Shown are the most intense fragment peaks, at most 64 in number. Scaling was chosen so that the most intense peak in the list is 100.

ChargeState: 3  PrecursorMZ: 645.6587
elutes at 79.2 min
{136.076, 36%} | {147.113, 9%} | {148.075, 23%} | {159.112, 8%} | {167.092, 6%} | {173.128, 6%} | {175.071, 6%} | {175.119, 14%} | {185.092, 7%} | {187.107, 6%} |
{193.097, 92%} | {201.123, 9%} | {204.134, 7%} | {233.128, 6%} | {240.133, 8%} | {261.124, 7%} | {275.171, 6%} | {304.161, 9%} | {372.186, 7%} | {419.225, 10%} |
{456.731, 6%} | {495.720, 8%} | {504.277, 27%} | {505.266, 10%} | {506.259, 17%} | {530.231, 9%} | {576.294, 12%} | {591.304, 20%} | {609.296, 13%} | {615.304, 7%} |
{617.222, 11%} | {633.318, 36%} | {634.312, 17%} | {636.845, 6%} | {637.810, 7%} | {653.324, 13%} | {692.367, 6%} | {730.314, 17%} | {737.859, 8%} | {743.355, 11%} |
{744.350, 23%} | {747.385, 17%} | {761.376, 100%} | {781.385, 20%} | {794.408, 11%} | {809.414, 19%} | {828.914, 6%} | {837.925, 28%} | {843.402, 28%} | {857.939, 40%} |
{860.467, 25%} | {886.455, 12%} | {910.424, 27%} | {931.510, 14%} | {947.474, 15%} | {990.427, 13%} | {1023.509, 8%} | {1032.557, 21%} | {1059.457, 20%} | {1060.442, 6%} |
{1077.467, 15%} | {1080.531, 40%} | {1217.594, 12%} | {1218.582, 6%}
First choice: unknown
Measured neutral mass: 1933.954 Da

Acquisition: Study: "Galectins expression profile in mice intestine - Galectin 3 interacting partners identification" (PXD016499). Origin (species): Mus musculus. Sample conditions: strain: C57BL/6; material: jejunum enterocytes. Proteins were proteolysed with trypsin. Which fragmentation method? HCD.